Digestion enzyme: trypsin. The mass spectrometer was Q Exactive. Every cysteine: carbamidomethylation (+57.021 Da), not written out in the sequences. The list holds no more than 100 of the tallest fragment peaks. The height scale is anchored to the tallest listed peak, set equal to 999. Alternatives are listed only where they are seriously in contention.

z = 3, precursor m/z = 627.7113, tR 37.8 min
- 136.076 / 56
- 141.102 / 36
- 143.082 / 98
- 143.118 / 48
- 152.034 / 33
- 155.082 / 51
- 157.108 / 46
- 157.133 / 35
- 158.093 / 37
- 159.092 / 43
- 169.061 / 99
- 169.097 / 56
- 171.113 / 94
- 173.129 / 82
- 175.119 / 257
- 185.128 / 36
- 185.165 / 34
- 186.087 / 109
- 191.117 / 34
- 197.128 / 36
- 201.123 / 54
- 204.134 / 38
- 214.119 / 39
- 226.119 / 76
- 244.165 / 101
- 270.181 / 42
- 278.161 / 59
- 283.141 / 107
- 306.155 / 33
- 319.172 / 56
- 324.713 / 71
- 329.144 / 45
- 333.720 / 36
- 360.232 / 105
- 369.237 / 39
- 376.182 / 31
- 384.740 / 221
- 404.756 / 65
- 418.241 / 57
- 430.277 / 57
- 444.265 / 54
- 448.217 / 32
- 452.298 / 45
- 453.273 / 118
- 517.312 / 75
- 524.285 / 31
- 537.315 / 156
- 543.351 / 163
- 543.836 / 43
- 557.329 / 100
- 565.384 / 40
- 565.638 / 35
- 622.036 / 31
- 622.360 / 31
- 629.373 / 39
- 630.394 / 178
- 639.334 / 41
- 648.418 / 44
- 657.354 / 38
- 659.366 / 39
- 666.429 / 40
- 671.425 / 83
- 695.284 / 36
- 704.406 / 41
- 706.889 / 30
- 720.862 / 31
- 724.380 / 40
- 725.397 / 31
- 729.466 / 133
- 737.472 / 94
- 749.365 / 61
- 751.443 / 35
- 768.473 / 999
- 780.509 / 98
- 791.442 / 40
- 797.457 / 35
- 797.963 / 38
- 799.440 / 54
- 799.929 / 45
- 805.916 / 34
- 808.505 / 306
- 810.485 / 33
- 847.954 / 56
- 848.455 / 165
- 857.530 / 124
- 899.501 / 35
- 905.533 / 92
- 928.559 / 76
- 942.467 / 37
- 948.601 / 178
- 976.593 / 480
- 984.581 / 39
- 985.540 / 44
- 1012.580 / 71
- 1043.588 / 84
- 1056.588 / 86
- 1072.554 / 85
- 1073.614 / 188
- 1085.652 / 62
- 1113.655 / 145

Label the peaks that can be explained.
{"175.119": "y1 +R", "430.277": "y4 +AAL", "671.425": "y6 +QL", "768.473": "y7 +P", "384.740": "y7(2+)", "905.533": "y8 +H", "1073.614": "y10 +PA", "537.315": "y10(2+)", "452.298": "b4", "565.384": "b5 +L", "666.429": "b6 +T", "333.720": "b6(2+)", "737.472": "b7 +A", "369.237": "b7(2+)", "808.505": "b8 +A", "404.756": "b8(2+)", "976.593": "b10 +PA", "1113.655": "b11 +H", "557.329": "b11(2+)", "797.457": "b16(2+)", "157.108": "y1-18", "158.093": "y1-17", "751.443": "y7-17", "1056.588": "y10-17", "648.418": "b6-18", "324.713": "b6-18(2+)", "360.232": "b7-18(2+)", "780.509": "a8", "948.601": "a10", "1085.652": "a11", "622.036": "parent-17(3+)", "141.102": "internal-AP-28", "143.082": "internal-AA", "157.133": "internal-LA-28", "169.097": "internal-AP", "185.128": "internal-LA", "197.128": "internal-VP", "226.119": "internal-PQ", "306.155": "internal-PAH", "797.963": "b16(2+) 13C"}

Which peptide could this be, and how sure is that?
RVPVLTAAPAHPQLAALR (confidence 99%)
Probable co-eluting peptide: GQPGQVAAVSHGSPATLFR, charge 3, m/z 627.33; its peaks: b2 186.087, b3 283.141, y6 704.406, y7 791.442, y10 1072.554